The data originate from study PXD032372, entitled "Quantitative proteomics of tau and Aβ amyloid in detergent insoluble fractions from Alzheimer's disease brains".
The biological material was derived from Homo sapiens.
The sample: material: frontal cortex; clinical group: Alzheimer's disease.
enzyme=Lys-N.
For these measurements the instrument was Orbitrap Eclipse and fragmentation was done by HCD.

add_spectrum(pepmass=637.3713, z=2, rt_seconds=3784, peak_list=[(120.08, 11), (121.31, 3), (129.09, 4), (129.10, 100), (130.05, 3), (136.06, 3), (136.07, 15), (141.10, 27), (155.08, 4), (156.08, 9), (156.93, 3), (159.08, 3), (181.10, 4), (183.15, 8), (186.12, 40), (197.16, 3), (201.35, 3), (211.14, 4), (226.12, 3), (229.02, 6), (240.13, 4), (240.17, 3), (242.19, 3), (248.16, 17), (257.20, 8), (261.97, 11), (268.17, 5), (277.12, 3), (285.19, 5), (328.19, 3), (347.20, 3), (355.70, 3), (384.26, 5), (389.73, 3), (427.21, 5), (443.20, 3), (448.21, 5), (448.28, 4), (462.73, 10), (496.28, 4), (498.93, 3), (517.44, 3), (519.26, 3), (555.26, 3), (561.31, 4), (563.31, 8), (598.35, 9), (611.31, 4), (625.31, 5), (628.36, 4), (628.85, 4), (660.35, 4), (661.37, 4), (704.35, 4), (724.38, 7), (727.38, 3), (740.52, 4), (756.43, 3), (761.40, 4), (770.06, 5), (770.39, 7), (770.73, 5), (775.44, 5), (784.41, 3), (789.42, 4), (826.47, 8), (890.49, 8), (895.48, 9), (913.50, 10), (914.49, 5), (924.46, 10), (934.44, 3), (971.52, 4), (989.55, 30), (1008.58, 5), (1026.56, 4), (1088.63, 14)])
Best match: (+57.02)-KVVDVLDSIKT, 65%; or K(+57.02)VVDVLDSIKT, 25%
The site of the modification is ambiguous.
Source protein: Carbonic anhydrase 2 (CA2, P00918)
Location: 158-168
Fragment assignments for the leading candidate: y2 +KT = 248.16, y4 +SI = 448.28, y5 +D = 563.31, y7 +VL = 775.44, y8 +D = 890.49, y9 +V = 989.55, y10 +V = 1088.63, b1 +(+57.02)-K = 186.12, b2 +V = 285.19, b3 +V = 384.26, b5 +DV = 598.35, b7 +LD = 826.47, b8 +S = 913.50, b9 +I = 1026.56, b2-NH3 = 268.17, b8-H2O = 895.48, b9-H2O = 1008.58, a2 = 257.20, prec-H2O^2 = 628.36, prec-NH3^2 = 628.85, int(DVL) = 328.19